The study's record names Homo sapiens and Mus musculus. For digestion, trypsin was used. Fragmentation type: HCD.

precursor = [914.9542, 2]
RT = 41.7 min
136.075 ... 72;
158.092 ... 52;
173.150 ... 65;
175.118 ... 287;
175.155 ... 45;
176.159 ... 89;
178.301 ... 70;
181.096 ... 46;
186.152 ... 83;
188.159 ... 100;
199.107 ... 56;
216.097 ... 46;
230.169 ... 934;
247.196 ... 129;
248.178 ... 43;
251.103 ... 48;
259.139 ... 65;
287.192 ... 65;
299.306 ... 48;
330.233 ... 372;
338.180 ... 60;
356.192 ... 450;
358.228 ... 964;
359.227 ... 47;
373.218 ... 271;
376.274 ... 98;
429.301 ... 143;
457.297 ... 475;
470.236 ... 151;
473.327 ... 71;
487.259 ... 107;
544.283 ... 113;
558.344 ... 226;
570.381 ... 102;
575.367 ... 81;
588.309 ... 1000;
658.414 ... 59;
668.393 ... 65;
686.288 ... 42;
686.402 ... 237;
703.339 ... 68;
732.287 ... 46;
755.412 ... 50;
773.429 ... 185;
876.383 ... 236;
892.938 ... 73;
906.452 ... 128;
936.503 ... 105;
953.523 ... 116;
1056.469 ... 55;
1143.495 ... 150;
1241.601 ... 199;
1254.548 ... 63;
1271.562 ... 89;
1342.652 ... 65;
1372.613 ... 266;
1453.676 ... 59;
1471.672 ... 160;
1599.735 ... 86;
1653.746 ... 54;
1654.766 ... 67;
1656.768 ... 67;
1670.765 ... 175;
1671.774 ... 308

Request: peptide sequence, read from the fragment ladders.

A neutral mass of 1827.894 Da follows from the precursor at m/z 914.9542 with charge 2+.

y-ion series, C-terminus onward, starting at 19.018 (water plus a proton):
y1 175.118: +156.100 = R
y3 373.218: +198.100 = a gap that could be P + T
y4 487.259: +114.041 = N
y5 588.309: +101.050 = T
y6 703.339: +115.030 = D
y(n) 1056.469: +353.130 = residues left unassigned
y(n) 1143.495: +87.026 = S
y(n) 1271.562: +128.067 = Q
y(n) 1372.613: +101.051 = T
y(n) 1471.672: +99.059 = V
Last y ion to MH+: 357.23 = Q with the terminal +229.16

b ladder, read from the N-terminal end, beginning with a proton (1.007):
b1 358.228: +357.221 = Q with the terminal +229.16
b2 457.297: +99.069 = V
b3 558.344: +101.047 = T
b4 686.402: +128.058 = Q
b5 773.429: +87.027 = S
b6 936.503: +163.074 = Y
b(n) 1241.601: +305.098 = residues left unassigned
b(n) 1342.652: +101.051 = T

Across the two ladders, b 936.503 to the complement of y 703.339: 190.07 = W(+3.99)

That gives (+229.16)-QVTQSYW(+3.99)DTN{198.100}R; these steps do not settle the rest.

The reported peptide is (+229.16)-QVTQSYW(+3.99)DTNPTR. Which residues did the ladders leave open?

- PT: calculated 198.100, observed 198.100
Peptide mass: 1827.895 Da (calculated).

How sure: high
Ion assignments:
y1: 175.118
y3: 373.218
y4: 487.259
y5: 588.309
y6: 703.339
y8: 1056.469
y9: 1143.495
y10: 1271.562
y11: 1372.613
y12: 1471.672
b1: 358.228
b2: 457.297
b3: 558.344
b4: 686.402
b5: 773.429
b6: 936.503
b8: 1241.601
b9: 1342.652
b12: 1654.766
y1-NH3: 158.092
y2-NH3: 259.139
y3-NH3: 356.192
y4-NH3: 470.236
y7-NH3: 876.383
y10-NH3: 1254.548
y12-H2O: 1453.676
b4-H2O: 668.393
b5-H2O: 755.412
a1: 330.233
a2: 429.301
precursor-NH3++: 906.452
int. PT-H2O: 181.096
int. PT: 199.107
int. QS: 216.097
int. SY: 251.103
imm. Y: 136.075
tag ion: 230.169